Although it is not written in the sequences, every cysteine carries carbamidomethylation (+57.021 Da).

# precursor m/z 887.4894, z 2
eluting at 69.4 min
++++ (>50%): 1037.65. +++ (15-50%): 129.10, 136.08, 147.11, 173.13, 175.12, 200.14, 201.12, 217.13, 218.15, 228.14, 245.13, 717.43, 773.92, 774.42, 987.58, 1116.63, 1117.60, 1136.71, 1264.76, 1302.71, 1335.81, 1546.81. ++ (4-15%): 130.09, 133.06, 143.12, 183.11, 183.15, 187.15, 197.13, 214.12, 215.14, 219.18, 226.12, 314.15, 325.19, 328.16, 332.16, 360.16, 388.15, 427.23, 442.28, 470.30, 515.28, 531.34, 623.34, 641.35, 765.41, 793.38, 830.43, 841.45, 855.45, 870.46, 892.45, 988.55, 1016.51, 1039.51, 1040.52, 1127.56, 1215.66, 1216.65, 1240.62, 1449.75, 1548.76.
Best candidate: NLPFSVENK[Formyl]WSLLAK
ID confidence: high
Formula: C83H128N20O23
Mass error: +10.2 ppm
Cleavages seen: 9 of 14
Source protein: Cytochrome c oxidase subunit 7C, mitochondrial (COX7C, P15954)
Protein positions: 26-40
Observed mass: 1772.964 Da
Order not shown by the fragments: N1-L2, N8-K9, W10-L13
Assignments:
y1 +K: 147.11
y2 +A: 218.15
y6: 717.43
y8 +NK[Formyl]: 987.58
y9 +E: 1116.63
y10 +V: 1215.66
y11 +S: 1302.71
y12 +F: 1449.75
y13 +P: 1546.81
y13++: 773.92
b2 +NL: 228.14
b3 +P: 325.19
y1-H2O: 129.10
y1-NH3: 130.09
y2-NH3: 201.12
y13-NH3++: 765.41
b9-H2O: 1039.51
b9-NH3: 1040.52
a2: 200.14
internal PFS-H2O: 314.15
internal PFS: 332.16
y13++ M+1: 774.42

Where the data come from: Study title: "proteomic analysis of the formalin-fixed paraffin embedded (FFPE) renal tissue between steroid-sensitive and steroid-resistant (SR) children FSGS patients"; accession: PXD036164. This sample is of Homo sapiens origin. Recorded for this sample: material: kidney biopsy, formalin-fixed paraffin-embedded; clinical group: focal segmental glomerulosclerosis (children). Cleaved with trypsin. Fragment spectra were generated by HCD and measured on Q Exactive HF.